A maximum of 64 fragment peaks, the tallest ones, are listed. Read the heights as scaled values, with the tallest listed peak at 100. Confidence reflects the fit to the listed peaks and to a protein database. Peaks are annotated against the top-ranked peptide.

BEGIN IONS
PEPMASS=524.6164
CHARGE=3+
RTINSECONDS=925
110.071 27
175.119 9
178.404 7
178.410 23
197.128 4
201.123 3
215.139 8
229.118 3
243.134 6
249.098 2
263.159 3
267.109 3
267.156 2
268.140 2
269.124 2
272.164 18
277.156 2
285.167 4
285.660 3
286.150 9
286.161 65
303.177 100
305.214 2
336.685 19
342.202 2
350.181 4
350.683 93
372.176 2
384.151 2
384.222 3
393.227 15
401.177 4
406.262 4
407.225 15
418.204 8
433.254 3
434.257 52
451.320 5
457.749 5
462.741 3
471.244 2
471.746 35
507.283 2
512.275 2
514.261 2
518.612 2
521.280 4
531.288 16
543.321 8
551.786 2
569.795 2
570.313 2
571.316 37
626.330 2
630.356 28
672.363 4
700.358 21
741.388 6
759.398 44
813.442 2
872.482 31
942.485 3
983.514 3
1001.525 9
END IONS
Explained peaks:
ion	m/z
y1 +R	175.119
y2 +Q	303.177
y3 +D	418.204
y4 +I	531.288
y5 +V	630.356
y6 +E	759.398
y7 +I	872.482
y8 +E	1001.525
y9 2+ +H	569.795
b1 +(+304.21)-E	434.257
b2 +H	571.316
b2 2+	286.161
b3 +E	700.358
b3 2+	350.683
b4 +I	813.442
b4 2+	407.225
b5 +E	942.485
b5 2+	471.746
b6 2+ +V	521.280
y2-H2O	285.167
y2-NH3	286.150
y3-NH3	401.177
y4-NH3	514.261
y6-H2O	741.388
y8-H2O	983.514
b2-H2O 2+	277.156
b5-H2O 2+	462.741
b6-H2O 2+	512.275
b8-H2O 2+	626.330
a1	406.262
a2	543.321
a3	672.363
precursor-H2O 3+	518.612
int EV-CO	201.123
int EI-CO	215.139
int EV	229.118
int EI	243.134
int HE-H2O	249.098
int HE	267.109
int IEV	342.202
int EIE	372.176
int EIEV	471.244
immonium H	110.071
whole tag	305.214
Hits:
- (+304.21)-EHEIEVIDQR	0.99
Mods: a TMTpro tag on the N-terminus
Chemical formula: C61[13C]7H111N17[15N]2O23
Matched intensity: 85%
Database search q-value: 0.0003
Precursor neutral mass: 1570.827 Da
Residues whose order the peaks leave open: none

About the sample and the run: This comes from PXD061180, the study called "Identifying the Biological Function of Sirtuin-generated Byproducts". Sample species: Homo sapiens. Experimental condition: strain: HCT116; material: cell lysate; extract: soluble fraction after 48-58 °C heat gradient; multiplexed treatments: water control, O-acetyl-ADP-ribose, ADP-ribose, nicotinamide, NAD, AMP (1 mM each). The proteins were cleaved with trypsin. MS instrument: Orbitrap Fusion Lumos | fragmentation: HCD.